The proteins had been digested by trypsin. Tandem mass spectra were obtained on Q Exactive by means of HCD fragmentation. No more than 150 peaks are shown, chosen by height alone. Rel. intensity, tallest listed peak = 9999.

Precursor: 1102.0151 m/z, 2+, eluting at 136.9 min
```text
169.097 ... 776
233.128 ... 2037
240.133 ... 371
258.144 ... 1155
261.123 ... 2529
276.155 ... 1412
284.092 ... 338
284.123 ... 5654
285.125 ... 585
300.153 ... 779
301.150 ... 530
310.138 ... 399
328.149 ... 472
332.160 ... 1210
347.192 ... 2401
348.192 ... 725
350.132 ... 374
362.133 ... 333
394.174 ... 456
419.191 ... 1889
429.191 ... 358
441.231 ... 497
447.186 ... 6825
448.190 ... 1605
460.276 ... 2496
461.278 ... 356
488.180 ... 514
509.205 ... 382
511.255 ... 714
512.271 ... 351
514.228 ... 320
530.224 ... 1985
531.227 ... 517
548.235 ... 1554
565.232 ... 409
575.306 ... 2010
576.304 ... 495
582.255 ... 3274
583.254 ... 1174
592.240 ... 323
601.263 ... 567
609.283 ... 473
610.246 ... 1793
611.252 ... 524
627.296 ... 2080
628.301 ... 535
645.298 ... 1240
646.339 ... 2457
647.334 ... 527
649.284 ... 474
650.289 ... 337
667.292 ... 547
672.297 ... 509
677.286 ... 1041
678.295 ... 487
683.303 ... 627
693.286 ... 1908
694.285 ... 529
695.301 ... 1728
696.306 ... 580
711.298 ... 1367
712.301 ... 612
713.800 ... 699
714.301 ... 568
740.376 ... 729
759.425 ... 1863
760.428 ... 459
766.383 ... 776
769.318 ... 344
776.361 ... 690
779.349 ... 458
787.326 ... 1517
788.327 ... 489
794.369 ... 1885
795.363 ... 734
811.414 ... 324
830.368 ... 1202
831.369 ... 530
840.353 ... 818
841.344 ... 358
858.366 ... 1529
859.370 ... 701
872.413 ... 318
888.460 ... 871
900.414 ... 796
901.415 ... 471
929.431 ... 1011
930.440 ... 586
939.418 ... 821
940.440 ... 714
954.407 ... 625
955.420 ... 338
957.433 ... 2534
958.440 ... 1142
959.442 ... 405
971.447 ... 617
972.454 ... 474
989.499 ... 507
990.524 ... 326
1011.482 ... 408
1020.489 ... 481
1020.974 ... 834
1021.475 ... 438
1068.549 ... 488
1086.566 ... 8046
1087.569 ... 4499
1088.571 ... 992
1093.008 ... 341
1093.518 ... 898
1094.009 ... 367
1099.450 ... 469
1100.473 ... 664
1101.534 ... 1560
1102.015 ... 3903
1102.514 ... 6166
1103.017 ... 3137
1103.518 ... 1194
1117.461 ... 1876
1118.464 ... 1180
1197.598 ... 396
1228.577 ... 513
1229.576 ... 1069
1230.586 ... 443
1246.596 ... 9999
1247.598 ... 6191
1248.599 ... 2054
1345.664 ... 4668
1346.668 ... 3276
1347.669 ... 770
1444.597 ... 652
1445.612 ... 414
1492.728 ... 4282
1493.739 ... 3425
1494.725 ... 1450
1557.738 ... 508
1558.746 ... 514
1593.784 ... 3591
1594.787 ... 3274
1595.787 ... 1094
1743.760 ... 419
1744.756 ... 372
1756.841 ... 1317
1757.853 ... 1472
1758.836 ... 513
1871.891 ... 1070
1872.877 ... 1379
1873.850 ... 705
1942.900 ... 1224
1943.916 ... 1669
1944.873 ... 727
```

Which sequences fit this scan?
YPADYTFVC[Carbamidomethyl]PTELADLAEK
Posterior probability: 0.99

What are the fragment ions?
internal PA at 169.097; a2 at 233.128; y2-H2O at 258.144; b2 at 261.123; y2 at 276.155; internal PAD at 284.123; internal PAD M+1 at 285.125; internal LAD at 300.153; internal PTE-H2O at 310.138; internal PTE at 328.149; b3 at 332.160; y3 at 347.192; internal TFV at 348.192; internal ADY at 350.132; a4 at 419.191; internal PTEL at 441.231; b4 at 447.186; b4 M+1 at 448.190; y4 at 460.276; y4 M+1 at 461.278; internal C[Carbamidomethyl]PTE at 488.180; internal YTFV at 511.255; internal PTELA at 512.271; internal PADYT at 548.235; y5 at 575.306; y5 M+1 at 576.304; a5 at 582.255; a5 M+1 at 583.254; b5-H2O at 592.240; b5 at 610.246; b5 M+1 at 611.252; internal PTELAD at 627.296; internal PTELAD M+1 at 628.301; y6 at 646.339; a6 at 683.303; b6-H2O at 693.286; b6-H2O M+1 at 694.285; internal PADYTF at 695.301; internal PADYTF M+1 at 696.306; b6 at 711.298; b6 M+1 at 712.301; y7 at 759.425; y7 M+1 at 760.428; a7 at 830.368; a7 M+1 at 831.369; b7-H2O at 840.353; b7 at 858.366; b7 M+1 at 859.370; y8 at 888.460; b8-H2O at 939.418; b8 at 957.433; b8 M+1 at 958.440; b8 M+2 at 959.442; y18-H2O++ at 1011.482; y18++ at 1020.489; y10-H2O at 1068.549; y10 at 1086.566; y10 M+1 at 1087.569; y10 M+2 at 1088.571; parent-H2O++ at 1093.008; b9-H2O at 1099.450; parent++ at 1102.015; parent++ M+1 at 1102.514; parent++ M+2 at 1103.017; parent++ M+3 at 1103.518; b9 at 1117.461; b9 M+1 at 1118.464; y11-H2O at 1228.577; y11-NH3 at 1229.576; y11-NH3 M+1 at 1230.586; y11 at 1246.596; y11 M+1 at 1247.598; y11 M+2 at 1248.599; y12 at 1345.664; y12 M+1 at 1346.668; y12 M+2 at 1347.669; b12 at 1444.597; b12 M+1 at 1445.612; y13 at 1492.728; y13 M+1 at 1493.739; y14 at 1593.784; y14 M+1 at 1594.787; y14 M+2 at 1595.787; b15 at 1743.760; b15 M+1 at 1744.756; y15 at 1756.841; y15 M+1 at 1757.853; y17 at 1942.900; y17 M+1 at 1943.916

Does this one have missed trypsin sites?
No, none.

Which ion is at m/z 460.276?
The signal at m/z 460.276 corresponds to y4, namely the last 4 residues (LAEK), charge 1+.

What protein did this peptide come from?
Alkyl hydroperoxide reductase C (ahpC1, O66779), residues 57 to 75.

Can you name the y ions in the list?
y2, y3, y4, y5, y6, y7, y8, y10, y11, y12, y13, y14, y15, y17 and y18.